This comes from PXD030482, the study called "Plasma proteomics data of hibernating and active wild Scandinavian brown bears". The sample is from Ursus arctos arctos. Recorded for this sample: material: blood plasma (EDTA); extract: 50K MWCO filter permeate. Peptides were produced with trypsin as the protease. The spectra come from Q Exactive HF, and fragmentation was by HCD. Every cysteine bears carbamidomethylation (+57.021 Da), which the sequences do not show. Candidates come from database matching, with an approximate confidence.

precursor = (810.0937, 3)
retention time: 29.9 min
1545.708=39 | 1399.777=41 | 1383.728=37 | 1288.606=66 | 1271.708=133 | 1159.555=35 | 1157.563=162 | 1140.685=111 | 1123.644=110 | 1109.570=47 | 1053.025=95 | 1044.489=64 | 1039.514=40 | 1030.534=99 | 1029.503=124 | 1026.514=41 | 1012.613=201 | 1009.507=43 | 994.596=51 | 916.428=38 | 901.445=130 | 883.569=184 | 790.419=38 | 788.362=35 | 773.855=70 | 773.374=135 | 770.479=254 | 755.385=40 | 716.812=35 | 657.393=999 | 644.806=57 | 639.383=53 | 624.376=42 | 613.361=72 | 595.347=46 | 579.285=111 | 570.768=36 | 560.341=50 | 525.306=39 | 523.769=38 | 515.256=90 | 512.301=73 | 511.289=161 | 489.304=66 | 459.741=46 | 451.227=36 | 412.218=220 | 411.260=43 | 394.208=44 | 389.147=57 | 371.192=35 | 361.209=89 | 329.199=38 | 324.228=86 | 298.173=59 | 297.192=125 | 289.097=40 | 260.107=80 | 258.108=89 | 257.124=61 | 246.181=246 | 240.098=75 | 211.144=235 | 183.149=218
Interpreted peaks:
246.181: y2+ +VK
361.209: y3+ +D
489.304: y4+ +K
560.341: y5+ +A
657.393: y6+ +P
329.199: y6++
770.479: y7+ +L
883.569: y8+ +L
1012.613: y9+ +E
1271.708: y11+ +MQ
1009.507: y17++
1053.025: y18++ +S
1109.570: y19++ +L
211.144: b2+ +LP
324.228: b3+ +L
411.260: b4+ +S
613.361: b6+ +TT
901.445: b8+ +CQ
1029.503: b9+ +Q
1157.563: b10+ +Q
1288.606: b11+ +M
1545.708: b13+ +QE
639.383: y6-H2O+
994.596: y9-H2O+
1123.644: y10-NH3+
595.347: b6-H2O+
183.149: a2+
240.098: internal QE-H2O
257.124: internal QQ
258.108: internal QE
260.107: internal QM
289.097: internal CQ
297.192: internal PAK
371.192: internal QEL
389.147: internal MQE
412.218: internal PAKD
511.289: internal PAKDV
Peptide: LPLSTTCQQQMQELLPAKDVK 0.75; alternatively PLLSTTCQQQMQELLPAKDVK 0.25
The order of two neighbouring residues is in doubt.
Measured neutral mass: 2427.259 Da